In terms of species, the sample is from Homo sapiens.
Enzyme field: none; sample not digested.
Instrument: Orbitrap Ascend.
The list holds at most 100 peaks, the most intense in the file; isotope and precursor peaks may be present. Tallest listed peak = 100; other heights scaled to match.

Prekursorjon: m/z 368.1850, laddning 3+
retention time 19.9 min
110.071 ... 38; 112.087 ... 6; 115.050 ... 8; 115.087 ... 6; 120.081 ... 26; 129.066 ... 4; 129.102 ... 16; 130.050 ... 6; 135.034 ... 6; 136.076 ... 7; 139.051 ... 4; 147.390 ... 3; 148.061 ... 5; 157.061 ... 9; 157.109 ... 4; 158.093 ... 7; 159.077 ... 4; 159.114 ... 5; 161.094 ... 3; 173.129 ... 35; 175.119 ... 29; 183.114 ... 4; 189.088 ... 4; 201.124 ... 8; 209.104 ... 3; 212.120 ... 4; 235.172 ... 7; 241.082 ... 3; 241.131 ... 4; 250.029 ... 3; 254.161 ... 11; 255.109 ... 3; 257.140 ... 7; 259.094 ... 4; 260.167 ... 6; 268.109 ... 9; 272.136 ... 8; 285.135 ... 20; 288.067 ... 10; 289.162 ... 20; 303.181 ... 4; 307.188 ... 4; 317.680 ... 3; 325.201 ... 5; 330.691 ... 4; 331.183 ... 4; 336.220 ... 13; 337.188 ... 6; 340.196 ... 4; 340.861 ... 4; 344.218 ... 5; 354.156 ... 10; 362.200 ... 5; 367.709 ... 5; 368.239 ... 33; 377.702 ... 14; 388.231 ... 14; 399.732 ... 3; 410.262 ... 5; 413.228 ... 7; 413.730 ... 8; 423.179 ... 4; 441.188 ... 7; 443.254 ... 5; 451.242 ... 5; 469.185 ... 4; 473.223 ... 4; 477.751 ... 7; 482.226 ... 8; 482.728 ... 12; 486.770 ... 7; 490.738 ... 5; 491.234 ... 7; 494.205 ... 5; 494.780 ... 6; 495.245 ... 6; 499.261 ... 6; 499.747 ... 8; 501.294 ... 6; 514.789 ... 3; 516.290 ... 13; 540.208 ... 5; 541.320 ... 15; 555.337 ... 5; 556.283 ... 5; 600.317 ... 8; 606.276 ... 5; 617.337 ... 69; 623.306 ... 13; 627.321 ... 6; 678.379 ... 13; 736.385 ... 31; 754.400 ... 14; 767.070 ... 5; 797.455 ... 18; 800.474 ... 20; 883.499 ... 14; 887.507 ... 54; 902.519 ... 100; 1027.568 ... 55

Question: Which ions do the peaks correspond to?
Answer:
  175.12 y1+ +R
  289.16 y2+ +N
  388.23 y3+ +V
  516.29 y4+ +Q
  617.34 y5+ +T
  754.40 y6+ +H
  377.70 y6++
  451.24 y7++ +F
  157.11 y1-H2O+
  158.09 y1-NH3+
  272.14 y2-NH3+
  499.26 y4-NH3+
  600.32 y5-NH3+
  736.39 y6-H2O+
  499.75 y8-NH3++
  469.19 b4-NH3+
  110.07 imm(H)
  112.09 imm(R-NH3)
  120.08 imm(F)

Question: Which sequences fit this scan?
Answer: SNFHTQVNR
Conf.: confident

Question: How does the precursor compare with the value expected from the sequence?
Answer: A theoretical m/z of 368.1845 puts the error at +1.5 ppm.

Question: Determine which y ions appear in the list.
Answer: y1, y2, y3, y4, y5, y6 and y7.

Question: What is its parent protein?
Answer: Lysine-specific demethylase 9 (RSBN1, Q5VWQ0), residues 454 to 462.

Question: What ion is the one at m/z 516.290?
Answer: For m/z 516.290, the assignment is y4+: the last 4 residues (QVNR), charge 1+.